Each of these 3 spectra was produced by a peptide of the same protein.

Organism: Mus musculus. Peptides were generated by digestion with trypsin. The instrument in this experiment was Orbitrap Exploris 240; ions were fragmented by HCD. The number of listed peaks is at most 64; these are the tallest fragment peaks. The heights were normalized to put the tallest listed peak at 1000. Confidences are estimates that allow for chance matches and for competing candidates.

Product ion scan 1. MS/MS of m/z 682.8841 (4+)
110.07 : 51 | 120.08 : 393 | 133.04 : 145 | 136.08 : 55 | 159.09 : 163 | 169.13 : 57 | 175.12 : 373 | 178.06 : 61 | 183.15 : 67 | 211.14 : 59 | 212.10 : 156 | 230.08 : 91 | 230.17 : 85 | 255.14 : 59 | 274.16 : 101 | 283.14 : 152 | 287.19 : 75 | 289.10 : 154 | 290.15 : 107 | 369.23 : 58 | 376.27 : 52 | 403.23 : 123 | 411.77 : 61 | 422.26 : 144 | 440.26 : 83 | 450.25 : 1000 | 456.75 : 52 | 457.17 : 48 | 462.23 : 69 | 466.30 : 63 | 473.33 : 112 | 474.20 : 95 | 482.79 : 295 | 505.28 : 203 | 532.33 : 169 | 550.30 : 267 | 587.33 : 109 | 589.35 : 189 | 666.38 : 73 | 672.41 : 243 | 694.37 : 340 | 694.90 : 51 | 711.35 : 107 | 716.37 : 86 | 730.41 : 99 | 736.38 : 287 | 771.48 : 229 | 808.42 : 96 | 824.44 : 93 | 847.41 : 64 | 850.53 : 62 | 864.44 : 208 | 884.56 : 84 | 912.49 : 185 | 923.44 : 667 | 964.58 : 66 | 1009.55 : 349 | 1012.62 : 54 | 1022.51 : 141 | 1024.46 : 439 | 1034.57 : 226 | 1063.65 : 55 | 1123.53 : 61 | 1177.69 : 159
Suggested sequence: [TMT6plex]-VHLTGINVNPNALFPPVEFPAPR - 0.99
Explained peaks: 175.12 -> y1, 440.26 -> y4, 587.33 -> y5, 716.37 -> y6, 912.49 -> y8, 456.75 -> y8++, 1009.55 -> y9, 505.28 -> y9++, 466.30 -> b2, 369.23 -> b5++, 850.53 -> b6, 964.58 -> b7, 482.79 -> b7++, 1063.65 -> b8, 532.33 -> b8++, 1177.69 -> b9, 589.35 -> b9++, 694.90 -> b11++, 730.41 -> b12++, 255.14 -> y2-NH3, 824.44 -> y15-H2O++, 283.14 -> int. PNA, 110.07 -> imm H, 120.08 -> imm F, 230.17 -> cleaved tag
Probably co-isolated: [TMT6plex]-GYPFNDVC[Carbamidomethyl]QWFIDR/3 at m/z 682.66, with 290.15 -> y2, 403.23 -> y3, 450.25 -> b2, 550.30 -> y4, 694.37 -> b4, 736.38 -> y5, 808.42 -> b5, 864.44 -> y6, 923.44 -> b6, 1022.51 -> b7, 1024.46 -> y7, 1123.53 -> y8

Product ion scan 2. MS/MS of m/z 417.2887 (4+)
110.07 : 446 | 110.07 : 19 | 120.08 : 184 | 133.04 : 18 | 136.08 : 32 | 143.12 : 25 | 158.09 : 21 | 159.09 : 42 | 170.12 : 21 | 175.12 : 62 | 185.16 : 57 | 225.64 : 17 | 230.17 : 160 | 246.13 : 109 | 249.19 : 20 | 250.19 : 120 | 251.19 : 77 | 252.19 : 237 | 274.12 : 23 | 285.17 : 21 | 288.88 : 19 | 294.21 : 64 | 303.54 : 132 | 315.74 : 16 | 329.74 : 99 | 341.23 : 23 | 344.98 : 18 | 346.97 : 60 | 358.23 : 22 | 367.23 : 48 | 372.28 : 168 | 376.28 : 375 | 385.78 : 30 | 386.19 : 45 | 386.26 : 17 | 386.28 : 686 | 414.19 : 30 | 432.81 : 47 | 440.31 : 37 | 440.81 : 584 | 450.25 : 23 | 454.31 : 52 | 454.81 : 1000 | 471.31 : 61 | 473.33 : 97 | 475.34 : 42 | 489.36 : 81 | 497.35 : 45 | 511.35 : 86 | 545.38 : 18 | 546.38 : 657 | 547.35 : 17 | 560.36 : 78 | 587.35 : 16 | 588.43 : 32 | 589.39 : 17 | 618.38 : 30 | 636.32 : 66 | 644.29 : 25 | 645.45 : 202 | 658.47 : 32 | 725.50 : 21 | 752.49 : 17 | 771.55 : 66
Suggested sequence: [TMT6plex]-K[TMT6plex]ALHLVGLK[TMT6plex] - 0.99
Explained peaks: 376.28 -> y1, 489.36 -> y2, 546.38 -> y3, 645.45 -> y4, 658.47 -> b2, 329.74 -> b2++, 771.55 -> b3, 386.28 -> b3++, 454.81 -> b4++, 303.54 -> b4+++, 511.35 -> b5++, 341.23 -> b5+++, 589.39 -> b7++, 110.07 -> imm H, 230.17 -> cleaved tag

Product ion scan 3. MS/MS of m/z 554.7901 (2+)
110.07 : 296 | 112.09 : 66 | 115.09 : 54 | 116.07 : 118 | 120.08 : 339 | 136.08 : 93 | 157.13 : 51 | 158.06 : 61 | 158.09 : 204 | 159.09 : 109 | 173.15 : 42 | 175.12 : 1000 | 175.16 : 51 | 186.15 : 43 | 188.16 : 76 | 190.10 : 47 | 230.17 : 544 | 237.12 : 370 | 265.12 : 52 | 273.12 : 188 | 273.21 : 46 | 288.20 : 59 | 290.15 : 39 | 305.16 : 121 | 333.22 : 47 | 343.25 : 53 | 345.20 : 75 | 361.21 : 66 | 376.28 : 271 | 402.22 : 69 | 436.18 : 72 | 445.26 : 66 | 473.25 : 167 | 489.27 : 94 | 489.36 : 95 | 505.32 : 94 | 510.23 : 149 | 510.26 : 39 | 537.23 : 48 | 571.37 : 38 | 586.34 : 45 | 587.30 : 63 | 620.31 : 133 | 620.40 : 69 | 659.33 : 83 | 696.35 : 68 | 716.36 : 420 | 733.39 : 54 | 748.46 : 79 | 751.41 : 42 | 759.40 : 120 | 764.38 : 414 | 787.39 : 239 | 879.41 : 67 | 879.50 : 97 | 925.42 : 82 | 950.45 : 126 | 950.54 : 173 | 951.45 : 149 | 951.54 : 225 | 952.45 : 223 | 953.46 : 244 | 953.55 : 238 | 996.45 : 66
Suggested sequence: [TMT6plex]-DGAWGAFR - 0.99
Explained peaks: 175.12 -> y1, 764.38 -> y7, 345.20 -> b1, 402.22 -> b2, 473.25 -> b3, 659.33 -> b4, 716.36 -> b5, 787.39 -> b6, 158.09 -> y1-NH3, 305.16 -> y2-NH3, 445.26 -> a3, 759.40 -> a6, 112.09 -> imm R-NH3, 120.08 -> imm F, 159.09 -> imm W, 230.17 -> cleaved tag

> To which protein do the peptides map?
Fatty acid synthase (Fasn, P19096).